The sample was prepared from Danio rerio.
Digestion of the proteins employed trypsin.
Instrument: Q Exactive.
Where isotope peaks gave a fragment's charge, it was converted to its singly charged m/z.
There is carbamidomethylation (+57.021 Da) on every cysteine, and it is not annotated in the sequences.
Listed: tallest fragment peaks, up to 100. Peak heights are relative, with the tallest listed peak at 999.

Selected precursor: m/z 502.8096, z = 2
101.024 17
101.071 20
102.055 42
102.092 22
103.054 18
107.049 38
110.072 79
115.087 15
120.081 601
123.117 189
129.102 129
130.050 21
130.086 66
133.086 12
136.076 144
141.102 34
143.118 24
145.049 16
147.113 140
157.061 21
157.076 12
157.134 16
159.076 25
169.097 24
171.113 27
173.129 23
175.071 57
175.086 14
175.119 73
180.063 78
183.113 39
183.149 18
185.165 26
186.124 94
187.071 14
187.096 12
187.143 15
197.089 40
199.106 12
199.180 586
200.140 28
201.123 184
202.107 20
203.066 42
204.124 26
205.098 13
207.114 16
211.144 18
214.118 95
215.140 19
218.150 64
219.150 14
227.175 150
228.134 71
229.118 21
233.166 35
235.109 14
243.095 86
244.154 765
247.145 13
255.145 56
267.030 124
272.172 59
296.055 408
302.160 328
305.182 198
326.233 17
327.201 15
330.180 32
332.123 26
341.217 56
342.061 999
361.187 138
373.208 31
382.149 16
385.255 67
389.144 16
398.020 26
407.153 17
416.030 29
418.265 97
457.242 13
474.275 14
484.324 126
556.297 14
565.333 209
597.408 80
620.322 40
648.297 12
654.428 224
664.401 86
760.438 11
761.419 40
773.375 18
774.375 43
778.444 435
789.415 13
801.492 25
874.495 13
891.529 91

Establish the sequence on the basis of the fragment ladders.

The precursor, m/z 502.8096 with charge state 2+, has neutral mass 1003.605 Da.

y ions: C-terminus first, starting mass water plus a proton (19.018):
y1 147.113: +128.095 = K
y2 218.150: +71.037 = A
y3 305.182: +87.032 = S
y4 418.265: +113.083 = L/I
y5 565.333: +147.068 = F
y6 664.401: +99.068 = V
y7 778.444: +114.043 = N
y8 891.529: +113.085 = L/I
From the last y ion up to MH+: 113.08 = L/I

b ladder, starting at 1.007 for a proton, read from the N-terminus:
b2 227.175: +226.168 = a gap consistent with L/I + L/I
b3 341.217: +114.042 = N

With a calculated mass of 1003.607 Da, LLNVFLSAK is the matched peptide. The mass differences alone cannot distinguish L from I.

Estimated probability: 99%
Peaks accounted for:
120.081 imm F
129.102 y(1)-H2O
130.086 y(1)-NH3
147.113 y(1)
199.180 a(2)
200.140 y(2)-H2O
201.123 y(2)-NH3
218.150 y(2)
227.175 b(2)
305.182 y(3)
327.201 int. LNV
341.217 b(3)
361.187 int. NVF
418.265 y(4)
565.333 y(5)
664.401 y(6)
760.438 y(7)-H2O
761.419 y(7)-NH3
778.444 y(7)
874.495 y(8)-NH3
891.529 y(8)